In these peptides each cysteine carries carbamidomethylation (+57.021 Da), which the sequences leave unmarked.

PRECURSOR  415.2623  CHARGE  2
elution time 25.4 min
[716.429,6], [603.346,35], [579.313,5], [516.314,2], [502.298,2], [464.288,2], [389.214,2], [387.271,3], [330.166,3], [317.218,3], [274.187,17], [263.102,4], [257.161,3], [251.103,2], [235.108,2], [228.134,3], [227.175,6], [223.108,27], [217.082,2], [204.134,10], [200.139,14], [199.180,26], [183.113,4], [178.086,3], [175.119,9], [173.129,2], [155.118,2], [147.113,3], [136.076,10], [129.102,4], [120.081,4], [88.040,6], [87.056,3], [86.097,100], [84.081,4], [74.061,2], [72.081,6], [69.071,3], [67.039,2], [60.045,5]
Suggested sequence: ILSEIVR, 50% / LISELVR, 50%
Measured neutral mass: 828.510 Da
Marked peaks under the best match: 175.119 [y(1)], 274.187 [y(2)], 387.271 [y(3)], 516.314 [y(4)], 603.346 [y(5)], 716.429 [y(6)], 227.175 [b(2)], 257.161 [y(2)-NH3], 199.180 [a(2)], 217.082 [int(SE)], 330.166 [int(LSE)], 60.045 [S immonium], 72.081 [V immonium], 86.097 [L/I immonium]

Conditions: Recorded for this sample: organism: SEM1b microbial consortium (Ruminiclostridium thermocellum, Coprothermobacter proteolyticus, Methanothermobacter thermautotrophicus and others); material: cells from culture; medium: spruce cellulose medium; time: 23 h. Enzyme used for proteolysis: trypsin. Mass spectrometer Q Exactive, fragmentation HCD.